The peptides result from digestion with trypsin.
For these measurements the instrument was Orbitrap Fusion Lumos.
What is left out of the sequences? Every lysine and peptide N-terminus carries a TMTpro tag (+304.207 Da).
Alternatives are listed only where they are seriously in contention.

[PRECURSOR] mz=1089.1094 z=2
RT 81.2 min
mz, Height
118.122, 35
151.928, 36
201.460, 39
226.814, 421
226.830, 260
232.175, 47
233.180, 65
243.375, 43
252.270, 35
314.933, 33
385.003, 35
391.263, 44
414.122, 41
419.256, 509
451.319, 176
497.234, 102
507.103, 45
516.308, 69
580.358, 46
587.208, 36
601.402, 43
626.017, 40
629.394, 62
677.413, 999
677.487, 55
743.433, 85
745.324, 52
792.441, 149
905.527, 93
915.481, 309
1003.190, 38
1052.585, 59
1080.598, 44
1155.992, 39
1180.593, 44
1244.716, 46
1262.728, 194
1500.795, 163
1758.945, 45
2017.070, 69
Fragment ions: {"677.413": "y3", "419.256": "b1", "915.481": "b6", "1262.728": "y8", "451.319": "y1", "1500.795": "b11", "792.441": "y4", "497.234": "int. PINGD", "905.527": "y5", "743.433": "b4", "516.308": "b2", "629.394": "b3", "1052.585": "y6", "580.358": "y2", "1244.716": "y8-H2O", "1758.945": "y13", "1080.598": "precursor-NH3^2+", "391.263": "a1", "601.402": "a3"}
Peptide call: NPINGDPIFLDPEK, very strong, 99%
Chemical formula: C87[13C]14H159N19[15N]4O29; Backbone bonds with an ion: 11 of 13; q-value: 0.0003; Measured neutral mass: 2176.204 Da